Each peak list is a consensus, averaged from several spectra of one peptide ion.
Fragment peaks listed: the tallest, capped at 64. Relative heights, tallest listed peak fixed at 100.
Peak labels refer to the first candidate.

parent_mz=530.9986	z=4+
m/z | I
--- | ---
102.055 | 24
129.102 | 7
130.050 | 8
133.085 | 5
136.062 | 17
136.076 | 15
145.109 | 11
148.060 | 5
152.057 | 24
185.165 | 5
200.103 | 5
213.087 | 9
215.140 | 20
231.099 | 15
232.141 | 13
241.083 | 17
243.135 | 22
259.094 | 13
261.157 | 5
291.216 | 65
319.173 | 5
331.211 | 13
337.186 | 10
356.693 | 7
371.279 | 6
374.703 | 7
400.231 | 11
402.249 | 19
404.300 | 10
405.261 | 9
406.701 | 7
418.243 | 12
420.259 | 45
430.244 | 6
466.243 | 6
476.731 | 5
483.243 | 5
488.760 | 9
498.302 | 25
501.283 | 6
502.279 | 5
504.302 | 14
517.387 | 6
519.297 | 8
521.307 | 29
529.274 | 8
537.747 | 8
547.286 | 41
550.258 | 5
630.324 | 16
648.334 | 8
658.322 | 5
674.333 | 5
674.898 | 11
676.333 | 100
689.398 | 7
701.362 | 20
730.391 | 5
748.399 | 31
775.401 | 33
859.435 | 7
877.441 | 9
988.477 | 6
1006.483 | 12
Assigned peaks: [(291.216, "y1 +K[iTRAQ4plex]"), (420.259, "y2 +E"), (521.307, "y3 +T"), (261.157, "y3++"), (232.141, "b1 +[iTRAQ4plex]-S"), (331.211, "b2 +V"), (418.243, "b3 +S"), (547.286, "b4 +E"), (676.333, "b5 +E"), (775.401, "b6 +V"), (402.249, "y2-H2O"), (748.399, "y6-H3PO4"), (374.703, "y6-H3PO4++"), (877.441, "y7-H3PO4"), (1006.483, "y8-H3PO4"), (400.231, "b3-H2O"), (529.274, "b4-H2O"), (658.322, "b5-H2O"), (519.297, "a4"), (648.334, "a5"), (213.087, "internal-TE-H2O"), (215.140, "internal-LE-CO"), (231.099, "internal-TE"), (241.083, "internal-EE-H2O"), (243.135, "internal-LE"), (259.094, "internal-EE"), (102.055, "immonium E"), (145.109, "cleaved tag")]
Best hit: [iTRAQ4plex]-SVSEEVLEEEGS[Phospho]TTEK[iTRAQ4plex] (80%); alternatively [iTRAQ4plex]-SVSEEVLEEEGST[Phospho]TEK[iTRAQ4plex] (20%)
These differ only in where the modification sits.

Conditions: Sample source (organism): Plasmodium falciparum. Dissociation method: HCD.